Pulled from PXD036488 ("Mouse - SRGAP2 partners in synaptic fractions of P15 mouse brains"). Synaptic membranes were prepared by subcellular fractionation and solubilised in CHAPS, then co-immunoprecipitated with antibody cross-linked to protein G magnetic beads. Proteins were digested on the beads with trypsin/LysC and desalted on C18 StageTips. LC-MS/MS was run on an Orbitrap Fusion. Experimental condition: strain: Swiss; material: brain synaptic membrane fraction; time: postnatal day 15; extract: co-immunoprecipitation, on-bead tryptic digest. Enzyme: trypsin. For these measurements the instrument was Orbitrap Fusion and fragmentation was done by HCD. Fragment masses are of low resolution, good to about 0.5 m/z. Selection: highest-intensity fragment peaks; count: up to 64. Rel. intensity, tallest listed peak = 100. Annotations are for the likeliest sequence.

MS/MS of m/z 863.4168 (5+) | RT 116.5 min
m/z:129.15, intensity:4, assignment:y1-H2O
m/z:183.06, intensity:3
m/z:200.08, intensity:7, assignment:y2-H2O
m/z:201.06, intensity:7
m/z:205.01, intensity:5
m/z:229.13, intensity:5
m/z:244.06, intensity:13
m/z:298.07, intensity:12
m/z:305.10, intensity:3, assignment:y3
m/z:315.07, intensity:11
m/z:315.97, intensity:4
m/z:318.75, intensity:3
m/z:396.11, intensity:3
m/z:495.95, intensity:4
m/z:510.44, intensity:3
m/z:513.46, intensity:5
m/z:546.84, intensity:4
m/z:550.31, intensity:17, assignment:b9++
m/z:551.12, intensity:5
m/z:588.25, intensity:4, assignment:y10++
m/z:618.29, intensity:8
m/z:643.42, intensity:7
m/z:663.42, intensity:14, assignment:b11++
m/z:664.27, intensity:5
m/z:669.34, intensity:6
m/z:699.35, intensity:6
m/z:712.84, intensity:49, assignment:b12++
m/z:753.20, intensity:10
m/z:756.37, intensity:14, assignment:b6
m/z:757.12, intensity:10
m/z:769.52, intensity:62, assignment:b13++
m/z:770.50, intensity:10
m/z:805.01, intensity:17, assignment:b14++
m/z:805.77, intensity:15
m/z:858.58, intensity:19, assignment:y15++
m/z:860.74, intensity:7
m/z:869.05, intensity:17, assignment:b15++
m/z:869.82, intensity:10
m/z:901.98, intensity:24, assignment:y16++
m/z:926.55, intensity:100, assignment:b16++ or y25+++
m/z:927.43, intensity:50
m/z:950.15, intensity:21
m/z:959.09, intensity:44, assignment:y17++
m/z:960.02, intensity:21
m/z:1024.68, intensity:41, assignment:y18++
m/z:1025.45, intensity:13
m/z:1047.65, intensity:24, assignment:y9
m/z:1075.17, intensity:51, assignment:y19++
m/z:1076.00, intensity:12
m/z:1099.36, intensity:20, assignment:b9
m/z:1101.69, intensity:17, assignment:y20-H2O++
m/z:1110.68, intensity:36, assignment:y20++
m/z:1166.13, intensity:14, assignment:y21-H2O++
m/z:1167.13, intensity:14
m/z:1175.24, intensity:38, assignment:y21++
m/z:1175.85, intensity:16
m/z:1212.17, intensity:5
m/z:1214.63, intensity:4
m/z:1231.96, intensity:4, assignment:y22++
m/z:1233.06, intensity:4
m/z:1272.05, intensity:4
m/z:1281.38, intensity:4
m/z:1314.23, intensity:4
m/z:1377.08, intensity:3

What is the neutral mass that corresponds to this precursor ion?
Neutral mass: 4312.048 Da; formula: (m/z − 1.00728) × 5.

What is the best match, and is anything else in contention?
1. SFNNHRPMDPEVIAQDIEATMNSALNELQELERQSSAK (confidence 0.99)

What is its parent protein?
SLIT-ROBO Rho GTPase-activating protein 2 (Srgap2, Q91Z67), residues 930 to 967.

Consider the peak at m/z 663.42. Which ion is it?
m/z 663.42 corresponds to b11++, i.e. the first 11 residues (SFNNHRPMDPE), charge 2+.

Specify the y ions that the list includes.
y3, y9, y10, y15, y16, y17, y18, y19, y20, y21 and y22.